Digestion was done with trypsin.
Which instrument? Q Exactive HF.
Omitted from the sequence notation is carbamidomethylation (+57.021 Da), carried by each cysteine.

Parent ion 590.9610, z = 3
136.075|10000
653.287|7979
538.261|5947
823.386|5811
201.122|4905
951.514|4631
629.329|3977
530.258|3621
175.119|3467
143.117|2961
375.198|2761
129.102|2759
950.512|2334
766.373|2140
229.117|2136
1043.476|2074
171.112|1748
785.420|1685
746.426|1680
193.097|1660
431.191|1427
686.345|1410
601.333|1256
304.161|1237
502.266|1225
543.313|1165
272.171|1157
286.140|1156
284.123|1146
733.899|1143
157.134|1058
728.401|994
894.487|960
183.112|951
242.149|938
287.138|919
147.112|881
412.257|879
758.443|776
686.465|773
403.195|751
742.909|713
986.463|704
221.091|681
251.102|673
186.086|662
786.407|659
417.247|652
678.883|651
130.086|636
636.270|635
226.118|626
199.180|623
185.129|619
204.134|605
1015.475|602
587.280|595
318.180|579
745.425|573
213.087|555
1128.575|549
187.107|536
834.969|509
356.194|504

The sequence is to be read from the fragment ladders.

From precursor m/z 590.9610 and charge 3+, the neutral mass comes to 1769.861 Da.

y ladder as read from the C-terminus, with water plus a proton (19.018) as the base:
y1 175.119: +156.101 = R
y2 304.161: +129.042 = E
y3 375.198: +71.037 = A
y4 538.261: +163.063 = Y
y5 653.287: +115.026 = D
y6 766.373: +113.086 = L/I
y7 823.386: +57.013 = G
y8 986.463: +163.077 = Y
y9 1043.476: +57.013 = G
Difference between MH+ and the last y ion: 727.39 = unidentified residues

b ladder, read from the N-terminal end, beginning with a proton (1.007):
b? 530.258: +529.251 = unidentified residues
b? 629.329: +99.071 = V
b? 728.401: +99.072 = V
b? 785.420: +57.019 = G

What the steps support is {529.251}VVGYGLDYAER; they leave the rest open. Leu and Ile weigh the same, so both are written L.

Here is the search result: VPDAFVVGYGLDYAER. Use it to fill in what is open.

529.251: VPDAF, 529.254 by calculation
The peptide's calculated mass is 1769.862 Da.

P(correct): 99%
Annotation: y1+ (175.119) | y2+ (304.161) | y3+ (375.198) | y4+ (538.261) | y5+ (653.287) | y6+ (766.373) | y7+ (823.386) | y8+ (986.463) | y9+ (1043.476) | b5+ (530.258) | b6+ (629.329) | b7+ (728.401) | b8+ (785.420) | y2-NH3+ (287.138) | y7-H2O++ (403.195) | a5+ (502.266) | a6+ (601.333) | int. GL-CO (143.117) | int. GL (171.112) | int. GY-CO (193.097) | int. LD-CO (201.122) | int. PD (213.087) | int. GY (221.091) | int. LD (229.117) | int. PDA (284.123) | int. GLD (286.140) | int. AFV (318.180) | int. AFVV (417.247) | int. PDAF (431.191) | immonium Y (136.075)